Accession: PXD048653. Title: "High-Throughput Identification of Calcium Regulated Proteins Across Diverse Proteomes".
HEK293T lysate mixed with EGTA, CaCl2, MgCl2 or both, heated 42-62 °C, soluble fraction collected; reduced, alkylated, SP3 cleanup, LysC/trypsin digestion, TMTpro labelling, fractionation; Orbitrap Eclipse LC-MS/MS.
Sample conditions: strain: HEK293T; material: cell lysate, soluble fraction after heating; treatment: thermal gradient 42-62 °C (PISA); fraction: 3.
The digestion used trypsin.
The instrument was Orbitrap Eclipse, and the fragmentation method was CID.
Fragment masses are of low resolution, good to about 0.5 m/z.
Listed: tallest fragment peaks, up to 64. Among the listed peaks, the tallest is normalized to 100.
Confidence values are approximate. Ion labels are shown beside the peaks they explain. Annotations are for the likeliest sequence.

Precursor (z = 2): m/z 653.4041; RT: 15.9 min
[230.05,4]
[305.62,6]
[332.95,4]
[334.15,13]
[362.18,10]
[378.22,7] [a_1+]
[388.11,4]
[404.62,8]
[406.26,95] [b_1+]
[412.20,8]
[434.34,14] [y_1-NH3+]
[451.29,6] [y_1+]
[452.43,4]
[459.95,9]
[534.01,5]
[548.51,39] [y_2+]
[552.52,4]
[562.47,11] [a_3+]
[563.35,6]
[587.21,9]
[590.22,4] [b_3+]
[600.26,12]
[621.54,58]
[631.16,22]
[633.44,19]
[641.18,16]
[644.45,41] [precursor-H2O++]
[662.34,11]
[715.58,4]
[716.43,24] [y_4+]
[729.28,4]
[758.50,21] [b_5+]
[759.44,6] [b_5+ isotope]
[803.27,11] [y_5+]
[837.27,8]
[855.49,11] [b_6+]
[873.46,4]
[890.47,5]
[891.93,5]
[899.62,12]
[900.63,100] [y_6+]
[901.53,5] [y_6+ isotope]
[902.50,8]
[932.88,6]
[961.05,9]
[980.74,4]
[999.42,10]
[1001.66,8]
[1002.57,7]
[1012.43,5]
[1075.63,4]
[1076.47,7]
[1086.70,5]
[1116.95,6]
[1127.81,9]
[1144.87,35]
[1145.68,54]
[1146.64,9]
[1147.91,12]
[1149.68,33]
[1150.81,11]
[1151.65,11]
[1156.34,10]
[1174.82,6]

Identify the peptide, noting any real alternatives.
[+304.2071]-TPSPAPK[+304.2071] [0.90]

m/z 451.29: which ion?
The ion y_1+ gives the peak at m/z 451.29; it corresponds to the last residue (K), charge 1+.